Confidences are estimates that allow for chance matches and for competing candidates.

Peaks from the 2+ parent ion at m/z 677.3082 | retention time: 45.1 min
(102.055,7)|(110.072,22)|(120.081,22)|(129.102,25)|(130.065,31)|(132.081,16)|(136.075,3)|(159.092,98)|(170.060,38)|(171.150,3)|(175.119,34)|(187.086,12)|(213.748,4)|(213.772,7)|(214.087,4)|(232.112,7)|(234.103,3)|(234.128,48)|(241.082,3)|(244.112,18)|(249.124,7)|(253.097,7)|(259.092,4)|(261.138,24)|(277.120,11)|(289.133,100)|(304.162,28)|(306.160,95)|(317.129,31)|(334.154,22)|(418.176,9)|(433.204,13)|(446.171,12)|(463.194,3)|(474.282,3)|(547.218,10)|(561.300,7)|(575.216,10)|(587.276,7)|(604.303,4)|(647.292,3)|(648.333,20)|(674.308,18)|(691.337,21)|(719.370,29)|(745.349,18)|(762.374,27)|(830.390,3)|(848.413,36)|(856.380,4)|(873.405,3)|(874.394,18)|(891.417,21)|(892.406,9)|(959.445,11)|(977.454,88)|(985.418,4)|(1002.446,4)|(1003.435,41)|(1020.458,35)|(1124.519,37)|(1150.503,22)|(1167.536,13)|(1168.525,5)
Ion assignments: 102.055 [Imm-E], 120.081 [Imm-F], 159.092 [Imm-W], 175.119 [y1], 241.082 [internal EE-H2O], 249.124 [internal FE-CO], 259.092 [internal EE], 277.120 [internal FE], 304.162 [y2], 306.160 [a2], 334.154 [b2], 433.204 [y3], 463.194 [b3], 587.276 [y4-NH3], 604.303 [y4], 674.308 [y5-NH3], 691.337 [y5], 745.349 [y6-NH3], 762.374 [y6], 873.405 [y7-H2O], 874.394 [y7-NH3], 891.417 [y7], 1002.446 [y8-H2O], 1003.435 [y8-NH3], 1020.458 [y8], 1150.503 [y9-NH3], 1167.536 [y9]
Likeliest peptide: WFEEASK(carb)EER
P(correct): 90%
Modified residues: carbamylation on K7
Cleavages seen: 9 of 9
Protein's organism: Dreissena polymorpha
Neutral mass: 1352.602 Da

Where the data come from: In terms of species, the sample is from Dreissena polymorpha. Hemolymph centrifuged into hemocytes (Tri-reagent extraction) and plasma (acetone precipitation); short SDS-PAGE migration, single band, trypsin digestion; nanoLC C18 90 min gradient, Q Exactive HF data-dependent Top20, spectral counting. Protein cleavage by trypsin. The instrument used was Q Exactive HF.